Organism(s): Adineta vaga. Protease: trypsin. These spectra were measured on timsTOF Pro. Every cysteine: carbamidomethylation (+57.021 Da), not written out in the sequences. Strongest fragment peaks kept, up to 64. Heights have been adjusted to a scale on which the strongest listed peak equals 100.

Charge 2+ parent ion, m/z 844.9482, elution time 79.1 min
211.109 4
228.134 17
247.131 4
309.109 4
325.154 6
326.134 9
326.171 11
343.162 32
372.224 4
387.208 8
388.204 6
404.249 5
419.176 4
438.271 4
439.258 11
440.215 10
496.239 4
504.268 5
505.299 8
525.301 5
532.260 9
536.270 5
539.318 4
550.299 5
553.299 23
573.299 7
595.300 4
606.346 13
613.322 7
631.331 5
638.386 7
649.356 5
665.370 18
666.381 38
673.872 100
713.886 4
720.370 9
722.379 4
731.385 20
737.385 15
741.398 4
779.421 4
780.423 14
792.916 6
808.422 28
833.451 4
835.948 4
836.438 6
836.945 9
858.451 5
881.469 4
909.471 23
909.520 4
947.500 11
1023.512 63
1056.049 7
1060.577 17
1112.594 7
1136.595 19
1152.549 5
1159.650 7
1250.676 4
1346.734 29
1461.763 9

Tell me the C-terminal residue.
That is lysine (K).

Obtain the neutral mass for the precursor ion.
Using (m/z − 1.00728) × 2, the mass is 1687.882 Da.

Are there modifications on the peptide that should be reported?
No, none.

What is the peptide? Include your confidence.
NLDPLINTAMTTLGSK (very high)

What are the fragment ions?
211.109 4 b2-17
228.134 17 b2
247.131 4 ?
309.109 4 ?
325.154 6 b3-18
326.134 9 b3-17
326.171 11 LDP internal
343.162 32 b3
372.224 4 ?
387.208 8 ?
388.204 6 ?
404.249 5 y4
419.176 4 ?
438.271 4 PLIN internal
439.258 11 LDPL internal
440.215 10 b4
496.239 4 ?
504.268 5 ?
505.299 8 y5
525.301 5 a5
532.260 9 ?
536.270 5 b5-17
539.318 4 PLINT internal
550.299 5 ?
553.299 23 b5
573.299 7 ?
595.300 4 ?
606.346 13 y6
613.322 7 ?
631.331 5 ?
638.386 7 a6
649.356 5 b6-17
665.370 18 ?
666.381 38 b6
673.872 100 y13^2
713.886 4 ?
720.370 9 ?
722.379 4 y14-18^2
731.385 20 y14^2
737.385 15 y7
741.398 4 ?
779.421 4 y15-17^2
780.423 14 b7
792.916 6 ?
808.422 28 y8
833.451 4 ?
835.948 4 p-18^2
836.438 6 p-17^2
836.945 9 p-17^2 iso1
858.451 5 ?
881.469 4 b8
909.471 23 y9
909.520 4 ?
947.500 11 ?
1023.512 63 y10
1056.049 7 ?
1060.577 17 ?
1112.594 7 ?
1136.595 19 y11
1152.549 5 ?
1159.650 7 ?
1250.676 4 ?
1346.734 29 y13
1461.763 9 y14

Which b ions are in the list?
b2, b3, b4, b5, b6, b7 and b8.

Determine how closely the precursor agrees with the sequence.
With a calculated m/z of 844.9480, the error comes to +0.2 ppm.

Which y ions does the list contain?
y4, y5, y6, y7, y8, y9, y10, y11, y13 and y14.